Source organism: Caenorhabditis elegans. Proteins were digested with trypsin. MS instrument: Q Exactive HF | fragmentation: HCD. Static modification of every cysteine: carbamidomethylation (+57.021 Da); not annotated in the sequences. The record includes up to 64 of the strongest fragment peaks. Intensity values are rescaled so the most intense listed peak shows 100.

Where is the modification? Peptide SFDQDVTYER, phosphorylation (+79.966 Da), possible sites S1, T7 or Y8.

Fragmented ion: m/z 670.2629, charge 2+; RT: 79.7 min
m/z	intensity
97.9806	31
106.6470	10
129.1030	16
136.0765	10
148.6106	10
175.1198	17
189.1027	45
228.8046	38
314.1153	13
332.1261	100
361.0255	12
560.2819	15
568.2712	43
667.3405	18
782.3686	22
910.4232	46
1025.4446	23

Site: S1. Peptide: S(ph)FDQDVTYER. The ions y4 at 568.2712, y7 at 910.4232 and y8 at 1025.4446 fit S1 and not T7. Ion evidence (y4 at 568.2712, y7 at 910.4232 and y8 at 1025.4446) fits S1, not Y8.

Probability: 99%
Identified fragments:
332.1261 b3-H3PO4
910.4232 y7
568.2712 y4
1025.4446 y8
782.3686 y6
667.3405 y5
175.1198 y1
136.0765 immonium Y